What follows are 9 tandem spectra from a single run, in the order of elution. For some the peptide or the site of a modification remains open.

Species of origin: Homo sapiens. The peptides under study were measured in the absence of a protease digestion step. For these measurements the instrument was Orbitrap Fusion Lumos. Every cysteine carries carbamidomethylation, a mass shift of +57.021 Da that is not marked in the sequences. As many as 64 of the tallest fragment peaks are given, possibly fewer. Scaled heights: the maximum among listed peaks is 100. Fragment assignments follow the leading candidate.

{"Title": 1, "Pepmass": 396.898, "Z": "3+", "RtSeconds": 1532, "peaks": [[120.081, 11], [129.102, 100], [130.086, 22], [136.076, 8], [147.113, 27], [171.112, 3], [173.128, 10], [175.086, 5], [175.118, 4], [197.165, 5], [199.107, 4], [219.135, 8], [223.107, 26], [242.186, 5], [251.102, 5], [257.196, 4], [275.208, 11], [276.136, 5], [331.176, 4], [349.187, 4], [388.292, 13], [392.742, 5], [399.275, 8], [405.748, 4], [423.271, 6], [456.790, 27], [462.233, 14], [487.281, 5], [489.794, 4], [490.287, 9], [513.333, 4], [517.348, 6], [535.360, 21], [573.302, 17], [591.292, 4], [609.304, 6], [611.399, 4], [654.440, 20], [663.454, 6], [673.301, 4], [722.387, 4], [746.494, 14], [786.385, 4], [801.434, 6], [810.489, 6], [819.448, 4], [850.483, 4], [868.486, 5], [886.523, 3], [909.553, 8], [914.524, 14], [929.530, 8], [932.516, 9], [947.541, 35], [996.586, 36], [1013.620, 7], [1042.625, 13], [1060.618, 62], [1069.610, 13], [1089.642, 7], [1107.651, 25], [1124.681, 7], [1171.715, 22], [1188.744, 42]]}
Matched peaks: 147.113 (y1 +K), 275.208 (y2 +K), 388.292 (y3 +L), 535.360 (y4 +F), 663.454 (y5 +K), 810.489 (y6 +M(ox)), 405.748 (y6^2), 487.281 (y7^2 +Y), 129.102 (y1-H2O), 130.086 (y1-NH3), 257.196 (y2-H2O), 517.348 (y4-H2O), 746.494 (y6-CH4SO), 909.553 (y7-CH4SO), 996.586 (y8-CH4SO), 199.107 (b2-NH3), 462.233 (b4-CH4SO), 850.483 (b7-CH4SO), 120.081 (imm F), 136.076 (imm Y)
Shortlist:
  KSYM(ox)KFLKK (confidence 99%)
Species: Homo sapiens

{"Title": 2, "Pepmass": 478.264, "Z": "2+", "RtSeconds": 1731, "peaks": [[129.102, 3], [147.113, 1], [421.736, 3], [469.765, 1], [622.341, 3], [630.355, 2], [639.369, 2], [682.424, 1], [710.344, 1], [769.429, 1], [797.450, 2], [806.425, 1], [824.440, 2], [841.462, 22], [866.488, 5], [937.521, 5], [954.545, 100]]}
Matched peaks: 147.113 (y1 +K), 682.424 (y6), 797.450 (y7 +D), 710.344 (b7), 129.102 (y1-H2O)
Shortlist:
  GTDSHLVVK (confidence 90%)
Species: Homo sapiens

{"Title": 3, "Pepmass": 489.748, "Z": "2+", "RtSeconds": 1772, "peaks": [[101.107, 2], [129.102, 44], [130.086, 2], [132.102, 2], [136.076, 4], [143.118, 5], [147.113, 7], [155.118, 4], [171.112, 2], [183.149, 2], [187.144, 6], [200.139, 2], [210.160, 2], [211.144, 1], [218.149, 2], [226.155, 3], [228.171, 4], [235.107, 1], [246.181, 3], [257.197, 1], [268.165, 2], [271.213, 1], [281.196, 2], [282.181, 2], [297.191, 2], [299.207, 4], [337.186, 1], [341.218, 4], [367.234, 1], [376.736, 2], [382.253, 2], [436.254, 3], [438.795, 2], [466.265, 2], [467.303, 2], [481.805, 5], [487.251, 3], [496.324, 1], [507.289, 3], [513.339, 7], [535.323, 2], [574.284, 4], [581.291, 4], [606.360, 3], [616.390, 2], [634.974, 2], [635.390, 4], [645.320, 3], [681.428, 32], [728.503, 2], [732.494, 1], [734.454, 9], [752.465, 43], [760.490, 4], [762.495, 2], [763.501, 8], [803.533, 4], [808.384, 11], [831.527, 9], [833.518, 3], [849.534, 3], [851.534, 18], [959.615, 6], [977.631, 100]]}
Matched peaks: 147.113 (y1 +K), 218.149 (y2 +A), 645.320 (y6), 808.384 (y7 +Y), 171.112 (b2 +AV), 129.102 (y1-H2O), 130.086 (y1-NH3), 200.139 (y2-H2O), 297.191 (y3-H2O), 143.118 (a2), 101.107 (imm K), 136.076 (imm Y)
Shortlist:
  AVYDTNPAK (confidence 35%)
  AVYASPENK (confidence 25%)
Another sequence also explains some of the peaks.
Likely also present: KVAPAPAVVK, charge 2, m/z 490.32; its peaks: 228.171 (b2), 246.181 (y2), 299.207 (b3), 513.339 (y5), 635.390 (b7), 681.428 (y7), 734.454 (b8), 752.465 (y8), 833.518 (b9), 851.534 (y9)

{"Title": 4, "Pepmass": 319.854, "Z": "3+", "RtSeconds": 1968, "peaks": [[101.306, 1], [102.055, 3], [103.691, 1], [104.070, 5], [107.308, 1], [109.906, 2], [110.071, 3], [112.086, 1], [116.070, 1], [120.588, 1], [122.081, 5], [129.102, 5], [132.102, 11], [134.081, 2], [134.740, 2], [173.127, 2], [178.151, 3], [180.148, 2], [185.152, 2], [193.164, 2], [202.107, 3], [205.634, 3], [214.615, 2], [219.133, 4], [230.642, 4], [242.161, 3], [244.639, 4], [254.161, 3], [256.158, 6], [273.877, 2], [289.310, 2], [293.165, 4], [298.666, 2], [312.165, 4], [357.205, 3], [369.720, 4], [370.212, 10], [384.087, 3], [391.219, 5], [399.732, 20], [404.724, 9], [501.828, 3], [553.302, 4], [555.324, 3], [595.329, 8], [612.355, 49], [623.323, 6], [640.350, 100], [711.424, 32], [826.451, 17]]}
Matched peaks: 132.102 (y1 +L), 219.133 (y2 +S), 254.161 (b2 +RP), 205.634 (b3^2 +R), 256.158 (b4^2 +T), 640.350 (b5 +E), 370.212 (b6^2 +V), 826.451 (b7 +S), 623.323 (b5-NH3), 312.165 (b5-NH3^2), 404.724 (b7-H2O^2), 612.355 (a5), 102.055 (imm E), 112.086 (imm R-NH3)
Shortlist:
  RPRTEVSL (confidence 99%)
Species: Homo sapiens

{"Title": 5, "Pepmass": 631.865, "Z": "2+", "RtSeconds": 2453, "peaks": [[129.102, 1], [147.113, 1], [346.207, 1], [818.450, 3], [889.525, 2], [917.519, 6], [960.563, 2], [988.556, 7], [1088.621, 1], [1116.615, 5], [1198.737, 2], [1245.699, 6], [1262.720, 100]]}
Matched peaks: 147.113 (y1 +K), 346.207 (y3 +AQ), 818.450 (b8), 917.519 (b9 +V), 988.556 (b10 +A), 1116.615 (b11 +Q), 129.102 (y1-H2O), 889.525 (a9), 960.563 (a10), 1088.621 (a11), 1262.720 (prec)
Shortlist:
  RLYGLGTGVAQK (confidence 90%)
Species: Homo sapiens

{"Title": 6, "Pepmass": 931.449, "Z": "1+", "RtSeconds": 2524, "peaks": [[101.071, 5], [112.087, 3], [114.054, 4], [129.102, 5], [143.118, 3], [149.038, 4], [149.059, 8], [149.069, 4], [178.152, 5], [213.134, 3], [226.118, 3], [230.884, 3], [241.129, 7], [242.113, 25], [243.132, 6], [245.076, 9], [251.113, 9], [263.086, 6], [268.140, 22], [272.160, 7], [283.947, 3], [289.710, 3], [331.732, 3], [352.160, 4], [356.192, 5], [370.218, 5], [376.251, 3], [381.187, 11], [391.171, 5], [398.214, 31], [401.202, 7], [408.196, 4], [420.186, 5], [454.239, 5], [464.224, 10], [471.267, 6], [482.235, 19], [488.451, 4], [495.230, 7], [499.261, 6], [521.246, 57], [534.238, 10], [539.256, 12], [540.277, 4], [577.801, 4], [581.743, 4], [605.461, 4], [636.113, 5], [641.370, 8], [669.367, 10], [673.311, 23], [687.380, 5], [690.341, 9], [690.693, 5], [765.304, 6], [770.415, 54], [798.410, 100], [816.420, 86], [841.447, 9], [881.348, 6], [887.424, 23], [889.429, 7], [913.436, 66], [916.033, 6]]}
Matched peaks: 263.086 (y2 +ED), 534.238 (y5 +TGL), 690.341 (y6 +R), 114.054 (b1 +(ac)-A), 242.113 (b2 +Q), 398.214 (b3 +R), 499.261 (b4 +T), 669.367 (b6 +GL), 798.410 (b7 +E), 245.076 (y2-H2O), 673.311 (y6-NH3), 482.235 (b4-NH3), 539.256 (b5-NH3), 370.218 (a3), 471.267 (a4), 641.370 (a6), 770.415 (a7), 913.436 (prec-H2O), 243.132 (int LE), 272.160 (int TGL), 401.202 (int TGLE), 101.071 (imm Q), 112.087 (imm R-NH3)
Shortlist:
  (ac)-AQRTGLED (confidence 99%)
Species: Homo sapiens

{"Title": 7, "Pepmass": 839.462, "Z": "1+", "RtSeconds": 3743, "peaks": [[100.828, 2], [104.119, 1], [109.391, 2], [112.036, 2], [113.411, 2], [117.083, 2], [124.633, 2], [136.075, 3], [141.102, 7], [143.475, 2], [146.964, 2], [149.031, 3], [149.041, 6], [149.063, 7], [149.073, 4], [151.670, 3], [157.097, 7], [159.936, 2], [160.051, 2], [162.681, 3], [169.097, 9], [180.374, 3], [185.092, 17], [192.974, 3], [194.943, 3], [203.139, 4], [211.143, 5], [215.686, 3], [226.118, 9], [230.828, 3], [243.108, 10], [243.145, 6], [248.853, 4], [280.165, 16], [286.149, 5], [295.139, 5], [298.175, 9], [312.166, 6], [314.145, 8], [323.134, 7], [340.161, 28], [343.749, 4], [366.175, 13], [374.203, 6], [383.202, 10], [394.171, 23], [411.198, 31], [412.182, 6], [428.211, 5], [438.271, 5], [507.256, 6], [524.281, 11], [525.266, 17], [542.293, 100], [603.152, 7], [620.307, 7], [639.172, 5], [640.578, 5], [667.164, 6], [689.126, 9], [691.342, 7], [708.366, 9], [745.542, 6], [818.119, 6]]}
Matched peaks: 203.139 (y2 +AL), 374.203 (y4 +GN), 542.293 (y6 +PA), 185.092 (b2 +SP), 298.175 (b3 +L), 708.366 (b8), 428.211 (y5-NH3), 525.266 (y6-NH3), 620.307 (b7-NH3), 691.342 (b8-NH3), 157.097 (a2), 226.118 (int PAG), 243.108 (int AGN), 314.145 (int AGNA), 340.161 (int PAGN), 411.198 (int PAGNA)
Shortlist:
  SPLPAGNAL (confidence 95%)
Species: Homo sapiens

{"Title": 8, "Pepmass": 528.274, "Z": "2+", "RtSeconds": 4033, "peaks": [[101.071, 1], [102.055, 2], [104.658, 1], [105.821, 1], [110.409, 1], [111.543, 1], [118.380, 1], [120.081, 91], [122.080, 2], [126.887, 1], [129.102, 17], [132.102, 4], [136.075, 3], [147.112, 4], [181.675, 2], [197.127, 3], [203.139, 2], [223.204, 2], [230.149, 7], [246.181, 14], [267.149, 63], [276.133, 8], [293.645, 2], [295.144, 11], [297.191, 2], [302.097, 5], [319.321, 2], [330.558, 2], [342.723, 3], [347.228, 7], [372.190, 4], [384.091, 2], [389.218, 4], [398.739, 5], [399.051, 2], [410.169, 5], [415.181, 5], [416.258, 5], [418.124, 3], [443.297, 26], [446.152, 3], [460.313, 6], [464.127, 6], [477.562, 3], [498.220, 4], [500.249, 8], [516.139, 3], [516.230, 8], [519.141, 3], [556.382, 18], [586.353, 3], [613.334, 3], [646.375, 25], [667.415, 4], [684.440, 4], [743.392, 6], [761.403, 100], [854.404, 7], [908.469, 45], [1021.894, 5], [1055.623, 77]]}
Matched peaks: 246.181 (y2 +KV), 347.228 (y3 +T), 460.313 (y4 +L), 646.375 (y6 +GE), 761.403 (y7 +D), 908.469 (y8 +F), 295.144 (b2 +FF), 410.169 (b3 +D), 743.392 (y7-H2O), 267.149 (a2), 230.149 (int TK), 302.097 (int DGE), 415.181 (int DGEL), 102.055 (imm E), 120.081 (imm F)
Shortlist:
  FFDGELTKV (confidence 99%)
Species: Homo sapiens

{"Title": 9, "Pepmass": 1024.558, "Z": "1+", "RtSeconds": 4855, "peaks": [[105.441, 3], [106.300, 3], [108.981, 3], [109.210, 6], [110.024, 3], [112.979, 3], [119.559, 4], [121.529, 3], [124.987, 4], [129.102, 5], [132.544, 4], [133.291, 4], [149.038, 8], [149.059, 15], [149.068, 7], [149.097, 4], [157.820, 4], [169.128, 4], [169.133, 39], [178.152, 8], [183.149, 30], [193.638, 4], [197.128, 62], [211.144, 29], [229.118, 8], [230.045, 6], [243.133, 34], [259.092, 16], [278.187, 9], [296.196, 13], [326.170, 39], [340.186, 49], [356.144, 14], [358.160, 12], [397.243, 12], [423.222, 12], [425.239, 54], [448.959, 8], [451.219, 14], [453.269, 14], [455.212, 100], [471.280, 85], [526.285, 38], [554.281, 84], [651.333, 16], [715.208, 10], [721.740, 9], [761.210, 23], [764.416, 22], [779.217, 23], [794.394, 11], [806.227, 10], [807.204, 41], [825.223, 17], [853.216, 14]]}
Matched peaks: 471.280 (y4), 197.128 (b2 +VP), 296.196 (b3 +V), 425.239 (b4 +E), 554.281 (b5 +E), 651.333 (b6 +P), 764.416 (b7 +L), 243.133 (y2-H2O), 453.269 (y4-H2O), 169.133 (a2), 397.243 (a4), 526.285 (a5), 326.170 (int PVE), 340.186 (int EPL), 356.144 (int EEP), 358.160 (int VEE), 455.212 (int PVEE)
Shortlist:
  VPVEEPLEL (confidence 99%)
Species: Homo sapiens